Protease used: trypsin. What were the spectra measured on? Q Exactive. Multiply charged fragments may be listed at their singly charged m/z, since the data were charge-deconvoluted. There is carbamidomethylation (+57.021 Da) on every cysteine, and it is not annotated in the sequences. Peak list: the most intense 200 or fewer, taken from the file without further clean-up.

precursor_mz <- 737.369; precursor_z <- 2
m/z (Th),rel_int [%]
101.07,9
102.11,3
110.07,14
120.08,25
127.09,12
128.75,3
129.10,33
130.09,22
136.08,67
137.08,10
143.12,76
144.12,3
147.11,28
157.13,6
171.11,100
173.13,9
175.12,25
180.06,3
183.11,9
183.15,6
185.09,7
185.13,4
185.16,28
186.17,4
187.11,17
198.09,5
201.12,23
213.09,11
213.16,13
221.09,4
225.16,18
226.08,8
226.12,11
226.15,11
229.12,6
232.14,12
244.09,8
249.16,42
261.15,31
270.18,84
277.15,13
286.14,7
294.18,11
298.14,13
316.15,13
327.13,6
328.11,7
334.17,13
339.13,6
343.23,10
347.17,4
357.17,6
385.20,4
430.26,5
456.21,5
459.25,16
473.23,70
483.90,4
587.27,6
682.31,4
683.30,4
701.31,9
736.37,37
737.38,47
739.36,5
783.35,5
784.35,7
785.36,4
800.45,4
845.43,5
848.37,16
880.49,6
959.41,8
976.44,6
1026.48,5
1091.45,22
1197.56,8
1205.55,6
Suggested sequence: GIVLDQFNNPDNK (prob. 0.99)
Cleavages seen: 10 of 12 | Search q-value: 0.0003 | Precursor neutral mass: 1472.723 Da
Annotated peaks:
- immonium Q, 101.07
- immonium F, 120.08
- y1-18, 129.10
- y1-17, 130.09
- a2, 143.12
- a2 iso1, 144.12
- y1, 147.11
- b2, 171.11
- int. PD-28, 185.09
- int. IV-28, 185.16
- int. IV-28 iso1, 186.17
- int. LD-28, 201.12
- int. PD, 213.09
- int. IV, 213.16
- int. LD, 229.12
- int. DQ, 244.09
- y2, 261.15
- b3, 270.18
- int. NPD, 327.13
- int. LDQ, 357.17
- y4-17, 456.21
- y4, 473.23
- y5, 587.27
- y6-18, 683.30
- y6, 701.31
- y7, 848.37
- y8-17, 959.41
- y8, 976.44
- y9, 1091.45